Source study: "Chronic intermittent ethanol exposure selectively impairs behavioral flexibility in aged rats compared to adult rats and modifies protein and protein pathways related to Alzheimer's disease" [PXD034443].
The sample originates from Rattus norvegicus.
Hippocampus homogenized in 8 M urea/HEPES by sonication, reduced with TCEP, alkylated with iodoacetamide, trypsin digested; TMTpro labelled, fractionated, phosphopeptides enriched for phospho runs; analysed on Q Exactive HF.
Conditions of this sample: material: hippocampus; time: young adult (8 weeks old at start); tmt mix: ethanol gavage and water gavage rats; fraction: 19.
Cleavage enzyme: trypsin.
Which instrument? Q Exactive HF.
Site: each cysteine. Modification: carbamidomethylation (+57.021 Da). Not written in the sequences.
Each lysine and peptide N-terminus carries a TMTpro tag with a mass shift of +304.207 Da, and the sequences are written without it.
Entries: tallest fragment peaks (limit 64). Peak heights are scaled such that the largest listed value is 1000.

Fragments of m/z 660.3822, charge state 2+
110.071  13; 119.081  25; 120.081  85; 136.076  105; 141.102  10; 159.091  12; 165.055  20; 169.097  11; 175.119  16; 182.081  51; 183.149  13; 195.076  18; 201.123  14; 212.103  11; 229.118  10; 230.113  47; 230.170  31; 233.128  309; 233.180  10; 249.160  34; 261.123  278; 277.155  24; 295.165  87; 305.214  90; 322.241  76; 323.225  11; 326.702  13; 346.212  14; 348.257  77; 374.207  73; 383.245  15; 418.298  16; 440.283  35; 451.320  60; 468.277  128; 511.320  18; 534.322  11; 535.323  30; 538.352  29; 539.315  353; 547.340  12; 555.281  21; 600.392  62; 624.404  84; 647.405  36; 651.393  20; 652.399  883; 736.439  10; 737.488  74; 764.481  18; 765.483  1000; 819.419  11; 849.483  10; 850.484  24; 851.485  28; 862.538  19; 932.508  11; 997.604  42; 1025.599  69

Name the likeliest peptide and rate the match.
- YALLPYLY - 99%

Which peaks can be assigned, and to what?
182.081 y1
295.165 y2
555.281 y4
468.277 b1
539.315 b2
652.399 b3
765.483 b4
862.538 b5
1025.599 b6
277.155 y2-18
440.283 a1
511.320 a2
624.404 a3
737.488 a4
997.604 a6
233.128 internal PY-28
261.123 internal PY
374.207 internal LPY
136.076 immonium Y
305.214 intact tag